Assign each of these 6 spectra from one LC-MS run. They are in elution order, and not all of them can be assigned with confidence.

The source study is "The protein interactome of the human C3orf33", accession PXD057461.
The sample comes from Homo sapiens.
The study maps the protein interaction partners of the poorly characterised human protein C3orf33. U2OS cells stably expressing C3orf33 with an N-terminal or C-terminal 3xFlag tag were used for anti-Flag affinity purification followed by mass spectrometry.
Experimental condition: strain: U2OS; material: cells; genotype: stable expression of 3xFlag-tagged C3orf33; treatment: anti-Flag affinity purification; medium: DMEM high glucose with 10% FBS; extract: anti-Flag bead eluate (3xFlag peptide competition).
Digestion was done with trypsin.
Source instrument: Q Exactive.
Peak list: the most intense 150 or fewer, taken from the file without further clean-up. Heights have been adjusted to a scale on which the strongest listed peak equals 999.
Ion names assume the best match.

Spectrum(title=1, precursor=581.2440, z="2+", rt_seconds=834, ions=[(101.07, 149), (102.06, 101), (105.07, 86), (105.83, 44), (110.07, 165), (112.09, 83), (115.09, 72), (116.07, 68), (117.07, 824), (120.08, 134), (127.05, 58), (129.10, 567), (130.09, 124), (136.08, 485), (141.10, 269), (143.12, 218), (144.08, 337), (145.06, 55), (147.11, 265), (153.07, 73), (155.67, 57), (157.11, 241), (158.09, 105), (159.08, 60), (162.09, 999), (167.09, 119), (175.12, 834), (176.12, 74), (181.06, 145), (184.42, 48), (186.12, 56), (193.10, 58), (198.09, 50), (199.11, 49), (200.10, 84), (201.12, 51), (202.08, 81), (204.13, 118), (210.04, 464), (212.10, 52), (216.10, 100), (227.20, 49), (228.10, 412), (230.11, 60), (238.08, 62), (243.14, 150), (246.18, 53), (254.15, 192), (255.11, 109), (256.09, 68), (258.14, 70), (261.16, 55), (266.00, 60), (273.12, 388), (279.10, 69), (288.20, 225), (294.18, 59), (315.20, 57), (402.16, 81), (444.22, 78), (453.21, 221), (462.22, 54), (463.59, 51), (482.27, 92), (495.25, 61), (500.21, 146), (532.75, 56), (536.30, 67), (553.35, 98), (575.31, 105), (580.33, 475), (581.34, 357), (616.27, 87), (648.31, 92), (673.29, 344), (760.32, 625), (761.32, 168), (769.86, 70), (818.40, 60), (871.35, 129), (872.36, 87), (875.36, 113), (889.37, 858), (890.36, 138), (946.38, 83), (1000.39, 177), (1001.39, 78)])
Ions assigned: 101.07: imm(Q) | 102.06: imm(E) | 112.09: imm(R-NH3) | 117.07: a1+ | 136.08: imm(Y) | 145.06: b1+ | 157.11: y1-H2O+ | 158.09: y1-NH3+ | 175.12: y1+ | 176.12: y1+ M+1 | 255.11: b2-H2O+ | 256.09: b2-NH3+ | 273.12: b2+ | 279.10: internal-YD | 402.16: b3+ | 453.21: y3+ | 500.21: y8-H2O++ | 616.27: y4+ | 673.29: y5+ | 760.32: y6+ | 761.32: y6+ M+1 | 871.35: y7-H2O+ | 872.36: y7-H2O+ M+1 | 889.37: y7+ | 890.36: y7+ M+1
Hits: {"[+57.0215]-SQESGYYDR": "70%"}

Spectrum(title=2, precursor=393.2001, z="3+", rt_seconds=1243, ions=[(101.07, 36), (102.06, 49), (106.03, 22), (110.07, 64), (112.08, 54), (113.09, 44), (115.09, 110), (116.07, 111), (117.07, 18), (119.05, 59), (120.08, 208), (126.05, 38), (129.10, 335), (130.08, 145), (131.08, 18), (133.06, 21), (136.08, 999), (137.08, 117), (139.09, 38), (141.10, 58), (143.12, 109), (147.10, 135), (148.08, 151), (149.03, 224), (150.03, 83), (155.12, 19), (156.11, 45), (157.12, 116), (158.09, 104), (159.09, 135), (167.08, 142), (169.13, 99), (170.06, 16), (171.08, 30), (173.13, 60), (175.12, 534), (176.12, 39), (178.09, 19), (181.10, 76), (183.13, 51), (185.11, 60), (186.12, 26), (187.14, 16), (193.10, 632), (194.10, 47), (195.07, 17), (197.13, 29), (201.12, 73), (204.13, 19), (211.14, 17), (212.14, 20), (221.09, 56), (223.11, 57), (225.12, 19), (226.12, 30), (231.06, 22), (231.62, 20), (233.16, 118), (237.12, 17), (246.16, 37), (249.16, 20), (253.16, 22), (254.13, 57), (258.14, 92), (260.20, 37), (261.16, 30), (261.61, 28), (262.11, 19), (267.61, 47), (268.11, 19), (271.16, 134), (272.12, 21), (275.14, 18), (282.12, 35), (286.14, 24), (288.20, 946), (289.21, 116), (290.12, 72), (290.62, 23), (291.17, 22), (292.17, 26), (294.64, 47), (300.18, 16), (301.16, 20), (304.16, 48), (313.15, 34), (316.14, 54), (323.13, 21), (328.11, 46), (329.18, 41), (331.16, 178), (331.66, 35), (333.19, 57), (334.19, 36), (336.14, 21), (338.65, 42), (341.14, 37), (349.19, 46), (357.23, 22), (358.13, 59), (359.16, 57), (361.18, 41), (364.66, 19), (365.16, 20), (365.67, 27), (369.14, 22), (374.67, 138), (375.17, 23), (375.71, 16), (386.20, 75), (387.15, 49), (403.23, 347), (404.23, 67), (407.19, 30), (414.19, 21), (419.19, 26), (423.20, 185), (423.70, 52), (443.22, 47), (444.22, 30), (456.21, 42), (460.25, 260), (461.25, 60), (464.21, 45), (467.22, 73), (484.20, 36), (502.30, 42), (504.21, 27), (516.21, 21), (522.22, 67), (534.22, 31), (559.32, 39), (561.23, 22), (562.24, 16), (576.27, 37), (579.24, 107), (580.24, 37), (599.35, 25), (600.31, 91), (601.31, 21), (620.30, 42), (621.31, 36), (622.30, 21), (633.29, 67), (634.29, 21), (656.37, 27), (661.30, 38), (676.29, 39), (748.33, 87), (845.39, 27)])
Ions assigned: 136.08: imm(Y) | 137.08: imm(Y) M+1 | 158.09: y1-NH3+ | 175.12: y1+ | 176.12: y1+ M+1 | 193.10: a1+ | 194.10: a1+ M+1 | 197.13: internal-PV | 221.09: b1+ | 231.06: internal-DD | 288.20: y2+ | 289.21: y2+ M+1 | 290.12: b4++ | 290.62: b4++ M+1 | 291.17: y5-H2O++ | 300.18: y5++ | 328.11: internal-DDP | 338.65: b5++ | 349.19: b2+ | 359.16: internal-KDD | 386.20: y3-NH3+ | 403.23: y3+ | 404.23: y3+ M+1 | 456.21: internal-KDDP | 464.21: b3+ | 502.30: y4+ | 561.23: b4-H2O+ | 562.24: b4-H2O+ M+1 | 579.24: b4+ | 580.24: b4+ M+1 | 599.35: y5+ | 676.29: b5+
Hits: {"[+57.0215]-YKDDPVDLR": "65%"}

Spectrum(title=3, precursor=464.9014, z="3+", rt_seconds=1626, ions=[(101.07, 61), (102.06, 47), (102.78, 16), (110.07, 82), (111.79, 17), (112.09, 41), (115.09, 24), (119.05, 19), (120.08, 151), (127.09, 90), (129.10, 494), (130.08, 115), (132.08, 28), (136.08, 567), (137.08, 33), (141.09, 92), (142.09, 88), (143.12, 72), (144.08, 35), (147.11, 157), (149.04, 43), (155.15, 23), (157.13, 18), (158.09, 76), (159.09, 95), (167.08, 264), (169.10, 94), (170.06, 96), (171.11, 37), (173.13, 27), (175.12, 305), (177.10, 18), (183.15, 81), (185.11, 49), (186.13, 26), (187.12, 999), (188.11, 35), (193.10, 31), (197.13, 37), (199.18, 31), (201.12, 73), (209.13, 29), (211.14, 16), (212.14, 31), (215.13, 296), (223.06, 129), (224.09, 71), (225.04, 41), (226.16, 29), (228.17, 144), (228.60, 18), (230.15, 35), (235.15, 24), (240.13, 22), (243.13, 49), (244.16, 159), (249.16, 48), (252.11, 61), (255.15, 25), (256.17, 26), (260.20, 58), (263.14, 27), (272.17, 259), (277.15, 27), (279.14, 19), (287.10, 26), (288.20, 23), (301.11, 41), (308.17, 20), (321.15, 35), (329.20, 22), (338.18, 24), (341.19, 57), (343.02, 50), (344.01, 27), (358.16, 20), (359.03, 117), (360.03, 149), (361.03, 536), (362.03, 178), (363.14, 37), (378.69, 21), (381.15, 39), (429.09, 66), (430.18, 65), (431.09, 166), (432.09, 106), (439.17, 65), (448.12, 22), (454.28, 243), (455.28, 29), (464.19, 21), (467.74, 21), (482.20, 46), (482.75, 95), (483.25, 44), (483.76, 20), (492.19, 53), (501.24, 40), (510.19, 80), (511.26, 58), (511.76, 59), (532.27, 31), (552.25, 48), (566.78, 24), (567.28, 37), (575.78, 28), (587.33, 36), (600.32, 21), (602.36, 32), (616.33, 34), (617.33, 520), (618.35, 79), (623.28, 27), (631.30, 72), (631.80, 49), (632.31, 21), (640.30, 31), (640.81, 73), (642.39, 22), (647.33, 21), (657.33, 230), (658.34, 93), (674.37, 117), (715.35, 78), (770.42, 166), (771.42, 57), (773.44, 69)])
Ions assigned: 102.06: imm(E) | 110.07: imm(H) | 112.09: imm(R-NH3) | 136.08: imm(Y) | 137.08: imm(Y) M+1 | 158.09: y1-NH3+ | 175.12: y1+ | 243.13: b2+ | 321.15: y2-NH3+ | 338.18: y2+ | 482.75: y7++ | 483.25: y7++ M+1 | 483.76: y7++ M+2 | 501.24: y3+ | 511.26: y8++ | 511.76: y8++ M+1 | 566.78: y9-H2O++ | 575.78: y9++ | 600.32: y4+ | 623.28: b5+ | 631.30: y10-H2O++ | 631.80: y10-H2O++ M+1 | 640.30: y10++ | 657.33: y5+ | 658.34: y5+ M+1 | 770.42: y6+ | 771.42: y6+ M+1
Hits: {"IEEGH[+57.0215]IGVYYR": "75%"}

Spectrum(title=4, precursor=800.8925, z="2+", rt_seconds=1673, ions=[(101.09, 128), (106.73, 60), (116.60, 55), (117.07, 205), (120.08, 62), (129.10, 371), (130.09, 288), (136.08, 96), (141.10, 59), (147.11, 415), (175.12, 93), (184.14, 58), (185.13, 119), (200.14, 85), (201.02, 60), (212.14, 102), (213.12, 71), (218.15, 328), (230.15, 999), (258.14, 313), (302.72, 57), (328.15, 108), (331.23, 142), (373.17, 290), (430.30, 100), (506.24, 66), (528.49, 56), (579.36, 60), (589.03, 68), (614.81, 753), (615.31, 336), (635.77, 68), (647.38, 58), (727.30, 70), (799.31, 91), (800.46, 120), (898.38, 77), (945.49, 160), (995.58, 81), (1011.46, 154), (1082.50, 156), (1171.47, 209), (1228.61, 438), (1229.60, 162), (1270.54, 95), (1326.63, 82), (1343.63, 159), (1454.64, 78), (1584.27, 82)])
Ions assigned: 117.07: a1+ | 129.10: y1-H2O+ | 147.11: y1+ | 185.13: internal-LA | 200.14: y2-H2O+ | 218.15: y2+ | 230.15: a2+ | 258.14: b2+ | 331.23: y3+ | 373.17: b3+ | 430.30: y4+ | 614.81: y11++ | 615.31: y11++ M+1 | 635.77: b11++ | 945.49: y8+ | 1171.47: b10+ | 1228.61: y11+ | 1270.54: b11+ | 1326.63: y12-NH3+ | 1343.63: y12+
Hits: {"[+57.0215]-SLDPADERDDVLAK": "65%"}

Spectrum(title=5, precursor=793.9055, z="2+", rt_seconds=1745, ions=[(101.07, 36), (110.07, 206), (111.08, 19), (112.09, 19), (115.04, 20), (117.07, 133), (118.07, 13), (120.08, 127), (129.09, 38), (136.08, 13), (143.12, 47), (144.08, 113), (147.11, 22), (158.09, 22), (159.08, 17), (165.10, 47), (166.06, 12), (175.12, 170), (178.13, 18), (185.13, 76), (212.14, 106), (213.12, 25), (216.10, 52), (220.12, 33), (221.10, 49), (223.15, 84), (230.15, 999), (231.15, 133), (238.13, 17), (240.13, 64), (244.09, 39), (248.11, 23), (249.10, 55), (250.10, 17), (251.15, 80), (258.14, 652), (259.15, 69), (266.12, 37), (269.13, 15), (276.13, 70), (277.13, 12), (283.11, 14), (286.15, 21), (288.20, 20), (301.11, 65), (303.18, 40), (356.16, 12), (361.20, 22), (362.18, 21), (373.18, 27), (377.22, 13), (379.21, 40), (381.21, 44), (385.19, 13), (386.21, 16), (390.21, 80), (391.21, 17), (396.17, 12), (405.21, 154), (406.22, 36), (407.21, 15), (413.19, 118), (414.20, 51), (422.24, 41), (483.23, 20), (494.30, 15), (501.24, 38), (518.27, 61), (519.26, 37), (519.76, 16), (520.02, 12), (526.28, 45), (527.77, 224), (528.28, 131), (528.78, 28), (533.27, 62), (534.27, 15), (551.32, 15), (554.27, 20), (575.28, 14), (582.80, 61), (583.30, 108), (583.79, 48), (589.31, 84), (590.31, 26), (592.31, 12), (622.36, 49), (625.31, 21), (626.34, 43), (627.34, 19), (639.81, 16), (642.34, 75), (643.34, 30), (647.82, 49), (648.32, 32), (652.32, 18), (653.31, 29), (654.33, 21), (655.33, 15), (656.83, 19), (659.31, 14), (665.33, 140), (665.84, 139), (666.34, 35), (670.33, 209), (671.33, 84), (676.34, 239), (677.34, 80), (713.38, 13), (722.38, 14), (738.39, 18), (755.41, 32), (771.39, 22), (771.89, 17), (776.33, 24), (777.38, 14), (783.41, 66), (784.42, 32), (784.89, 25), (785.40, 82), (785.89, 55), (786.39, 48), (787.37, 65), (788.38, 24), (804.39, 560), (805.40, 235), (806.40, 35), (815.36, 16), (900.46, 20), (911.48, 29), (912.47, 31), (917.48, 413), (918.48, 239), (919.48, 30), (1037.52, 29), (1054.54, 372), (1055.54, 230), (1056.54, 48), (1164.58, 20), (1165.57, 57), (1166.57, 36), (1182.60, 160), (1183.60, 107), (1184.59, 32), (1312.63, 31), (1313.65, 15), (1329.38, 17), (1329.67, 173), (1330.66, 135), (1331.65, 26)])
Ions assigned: 101.07: imm(Q) | 110.07: imm(H) | 111.08: imm(H) M+1 | 112.09: imm(R-NH3) | 117.07: a1+ | 118.07: a1+ M+1 | 120.08: imm(F) | 158.09: y1-NH3+ | 159.08: internal-SA | 175.12: y1+ | 216.10: internal-QS | 223.15: internal-HI-CO | 230.15: a2+ | 231.15: a2+ M+1 | 238.13: internal-QH-CO | 240.13: b2-H2O+ | 251.15: internal-HI | 258.14: b2+ | 259.15: b2+ M+1 | 266.12: internal-QH | 276.13: internal-FQ | 286.15: y2-NH3+ | 303.18: y2+ | 373.18: y3-NH3+ | 377.22: a3+ | 379.21: internal-QHI | 390.21: y3+ | 391.21: y3+ M+1 | 405.21: b3+ | 406.22: b3+ M+1 | 413.19: internal-FQH | 414.20: internal-FQH M+1 | 501.24: y4-NH3+ | 518.27: y4+ | 519.26: y9-NH3++ | 526.28: internal-IFQH | 527.77: y9++ | 528.28: y9++ M+1 | 528.78: y9++ M+2 | 533.27: b4+ | 534.27: b4+ M+1 | 582.80: y10-H2O++ | 589.31: y5+ | 590.31: y5+ M+1 | 642.34: a5+ | 643.34: a5+ M+1 | 652.32: b5-H2O+ | 656.83: y11-NH3++ | 659.31: y6-NH3+ | 665.33: y11++ | 665.84: y11++ M+1 | 666.34: y11++ M+2 | 670.33: b5+ | 671.33: b5+ M+1 | 676.34: y6+ | 677.34: y6+ M+1 | 755.41: a6+ | 783.41: b6+ | 784.42: b6+ M+1 | 784.89: parent-H2O++ | 785.40: parent-NH3++ | 787.37: y7-NH3+ | 788.38: y7-NH3+ M+1 | 804.39: y7+ | 805.40: y7+ M+1 | 806.40: y7+ M+2 | 911.48: b7+ | 912.47: b7+ M+1 | 917.48: y8+ | 918.48: y8+ M+1 | 919.48: y8+ M+2 | 1037.52: y9-NH3+ | 1054.54: y9+ | 1055.54: y9+ M+1 | 1056.54: y9+ M+2 | 1165.57: y10-NH3+ | 1166.57: y10-NH3+ M+1 | 1182.60: y10+ | 1183.60: y10+ M+1 | 1312.63: y11-NH3+ | 1313.65: y11-NH3+ M+1 | 1329.67: y11+ | 1330.66: y11+ M+1 | 1331.65: y11+ M+2
Hits: {"[+57.0215]-SIFQHIQSAQSQR": "70%"}

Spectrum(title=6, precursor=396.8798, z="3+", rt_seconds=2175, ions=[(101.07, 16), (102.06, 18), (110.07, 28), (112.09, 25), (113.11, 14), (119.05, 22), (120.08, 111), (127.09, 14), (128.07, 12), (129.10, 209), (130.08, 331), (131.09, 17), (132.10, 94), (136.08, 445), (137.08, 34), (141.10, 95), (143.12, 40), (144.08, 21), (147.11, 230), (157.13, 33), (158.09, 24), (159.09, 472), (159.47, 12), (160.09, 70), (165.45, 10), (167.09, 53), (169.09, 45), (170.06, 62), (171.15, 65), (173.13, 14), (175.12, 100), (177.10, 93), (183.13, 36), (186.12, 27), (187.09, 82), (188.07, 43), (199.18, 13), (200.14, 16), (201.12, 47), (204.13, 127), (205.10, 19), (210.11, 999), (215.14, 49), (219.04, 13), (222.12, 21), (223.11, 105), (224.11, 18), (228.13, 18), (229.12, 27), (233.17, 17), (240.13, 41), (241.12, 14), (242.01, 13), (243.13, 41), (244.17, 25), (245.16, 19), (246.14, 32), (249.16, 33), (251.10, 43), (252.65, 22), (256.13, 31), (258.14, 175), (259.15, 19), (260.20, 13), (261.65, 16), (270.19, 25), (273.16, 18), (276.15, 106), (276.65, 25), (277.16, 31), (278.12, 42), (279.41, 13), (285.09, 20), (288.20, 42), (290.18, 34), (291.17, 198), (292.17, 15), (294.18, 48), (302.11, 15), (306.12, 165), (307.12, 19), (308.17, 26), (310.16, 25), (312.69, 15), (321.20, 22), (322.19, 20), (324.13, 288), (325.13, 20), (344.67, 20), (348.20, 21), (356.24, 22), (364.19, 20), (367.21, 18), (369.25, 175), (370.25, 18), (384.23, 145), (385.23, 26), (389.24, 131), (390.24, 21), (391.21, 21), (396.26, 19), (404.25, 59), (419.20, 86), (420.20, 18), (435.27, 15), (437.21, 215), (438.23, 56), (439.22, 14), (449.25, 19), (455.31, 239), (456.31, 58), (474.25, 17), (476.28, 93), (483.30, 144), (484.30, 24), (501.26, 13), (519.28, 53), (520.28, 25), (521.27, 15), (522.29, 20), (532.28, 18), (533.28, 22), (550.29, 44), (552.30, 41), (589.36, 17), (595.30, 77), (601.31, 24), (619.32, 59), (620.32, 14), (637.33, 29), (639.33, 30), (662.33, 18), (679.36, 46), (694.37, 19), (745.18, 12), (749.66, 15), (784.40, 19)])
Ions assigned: 102.06: a1+ | 110.07: imm(H) | 129.10: y1-H2O+ | 136.08: imm(Y) | 137.08: imm(Y) M+1 | 147.11: y1+ | 258.14: y2-H2O+ | 259.15: y2-H2O+ M+1 | 276.15: y2+ | 277.16: y2+ M+1 | 306.12: b2-H2O+ | 307.12: b2-H2O+ M+1 | 310.16: b5-H2O++ | 324.13: b2+ | 325.13: b2+ M+1 | 364.19: internal-LSY | 389.24: y3+ | 390.24: y3+ M+1 | 391.21: parent-NH3+++ | 419.20: b3-H2O+ | 420.20: b3-H2O+ M+1 | 437.21: b3+ | 532.28: b4-H2O+ | 550.29: b4+ | 552.30: y4+ | 619.32: b5-H2O+ | 620.32: b5-H2O+ M+1 | 637.33: b5+ | 639.33: y5+
Hits: {"EH[+57.0215]LLSYLEK": "50%", "[+57.0215]-EHLLSYLEK": "15%", "E[+57.0215]HLLSYLEK": "5%"}
The site of the modification is ambiguous.